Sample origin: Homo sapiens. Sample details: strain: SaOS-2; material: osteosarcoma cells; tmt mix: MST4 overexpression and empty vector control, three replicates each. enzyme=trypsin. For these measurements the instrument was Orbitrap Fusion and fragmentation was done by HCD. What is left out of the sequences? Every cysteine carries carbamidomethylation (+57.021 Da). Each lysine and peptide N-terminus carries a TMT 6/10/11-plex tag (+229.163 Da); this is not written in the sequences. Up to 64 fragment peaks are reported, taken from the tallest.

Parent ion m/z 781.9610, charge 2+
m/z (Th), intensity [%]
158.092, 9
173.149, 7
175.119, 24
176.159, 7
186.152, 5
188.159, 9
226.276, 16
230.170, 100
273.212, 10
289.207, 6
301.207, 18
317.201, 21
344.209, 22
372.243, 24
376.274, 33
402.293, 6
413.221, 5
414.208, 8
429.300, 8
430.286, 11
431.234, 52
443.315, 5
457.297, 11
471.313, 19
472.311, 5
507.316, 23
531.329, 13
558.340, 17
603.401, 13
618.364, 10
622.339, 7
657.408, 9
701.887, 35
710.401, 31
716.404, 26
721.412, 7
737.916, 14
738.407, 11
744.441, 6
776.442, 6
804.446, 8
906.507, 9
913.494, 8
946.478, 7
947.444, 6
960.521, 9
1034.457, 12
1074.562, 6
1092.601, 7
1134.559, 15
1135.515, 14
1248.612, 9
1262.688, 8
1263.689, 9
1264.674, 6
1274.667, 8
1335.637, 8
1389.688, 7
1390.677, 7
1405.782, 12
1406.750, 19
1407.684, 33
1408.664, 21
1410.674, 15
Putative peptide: AAVSVSTDNIK [near certain]
Modifications: only the fixed ones; Formula: C62[13C]8H121N15[15N]2O22; Calculated mass: 1561.9081 Da; Intensity explained: 31%; Bond coverage: 9 of 10; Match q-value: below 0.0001; Organism: Homo sapiens; Neutral mass: 1561.907 Da
Peaks accounted for: 376.274 -> y1, 603.401 -> y3, 906.507 -> y6, 1092.601 -> y8, 301.207 -> b1, 372.243 -> b2, 471.313 -> b3, 558.340 -> b4, 657.408 -> b5, 744.441 -> b6, 960.521 -> b8, 1074.562 -> b9, 273.212 -> a1, 443.315 -> a3, 230.170 -> whole tag